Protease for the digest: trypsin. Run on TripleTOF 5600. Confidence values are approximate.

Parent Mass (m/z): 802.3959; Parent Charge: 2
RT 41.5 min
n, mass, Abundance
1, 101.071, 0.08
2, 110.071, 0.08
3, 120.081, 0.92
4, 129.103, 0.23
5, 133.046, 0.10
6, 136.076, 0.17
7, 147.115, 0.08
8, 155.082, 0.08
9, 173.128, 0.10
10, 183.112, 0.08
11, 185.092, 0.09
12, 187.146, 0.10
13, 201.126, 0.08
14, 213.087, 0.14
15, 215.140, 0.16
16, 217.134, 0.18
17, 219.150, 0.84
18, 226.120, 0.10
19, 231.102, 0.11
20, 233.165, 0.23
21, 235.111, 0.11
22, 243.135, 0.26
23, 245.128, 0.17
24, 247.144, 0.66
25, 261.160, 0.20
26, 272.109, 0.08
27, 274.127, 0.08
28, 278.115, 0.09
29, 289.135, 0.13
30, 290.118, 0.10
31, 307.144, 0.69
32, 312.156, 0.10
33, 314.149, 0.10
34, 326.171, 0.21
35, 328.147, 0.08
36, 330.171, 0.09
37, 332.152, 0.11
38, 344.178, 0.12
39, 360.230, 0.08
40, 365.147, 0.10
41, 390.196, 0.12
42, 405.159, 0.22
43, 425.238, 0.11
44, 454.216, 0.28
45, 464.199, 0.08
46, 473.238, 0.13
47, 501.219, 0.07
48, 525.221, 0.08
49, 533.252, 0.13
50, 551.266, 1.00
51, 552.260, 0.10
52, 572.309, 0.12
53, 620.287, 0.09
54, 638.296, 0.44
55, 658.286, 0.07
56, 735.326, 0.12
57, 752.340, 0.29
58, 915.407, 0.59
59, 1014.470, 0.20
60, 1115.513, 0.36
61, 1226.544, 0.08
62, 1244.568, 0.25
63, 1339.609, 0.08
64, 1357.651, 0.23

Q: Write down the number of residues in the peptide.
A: Its length is 13 residues.

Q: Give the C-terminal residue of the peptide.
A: Lysine [K].

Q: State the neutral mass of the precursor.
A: Computed: 1602.777 Da. Method: (m/z − 1.00728) × 2.

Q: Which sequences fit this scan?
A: VFLETVYNSPFC(+57.02)K
Estimated probability: 99%

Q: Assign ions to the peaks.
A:
imm(F): 120.081
y1-H2O+: 129.103
imm(Y): 136.076
y1+: 147.115
internal TV-CO: 173.128
internal TV-H2O: 183.112
internal SP: 185.092
internal TV: 201.126
internal LE-CO: 215.140
internal PF-CO: 217.134
a2+: 219.150
internal FL-CO: 233.165
internal LE: 243.135
internal PF: 245.128
b2+: 247.144
internal FL: 261.160
internal YN: 278.115
y2-H2O+: 289.135
y2-NH3+: 290.118
y2+: 307.144
b3+: 360.230
internal YNS: 365.147
internal PFC(+57.02): 405.159
y3+: 454.216
y4-H2O+: 533.252
y4+: 551.266
b5-H2O+: 572.309
y5-H2O+: 620.287
y5+: 638.296
y6-NH3+: 735.326
y6+: 752.340
y7+: 915.407
y8+: 1014.470
y9+: 1115.513
y10-H2O+: 1226.544
y10+: 1244.568
y11+: 1357.651

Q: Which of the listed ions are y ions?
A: y1, y2, y3, y4, y5, y6, y7, y8, y9, y10 and y11.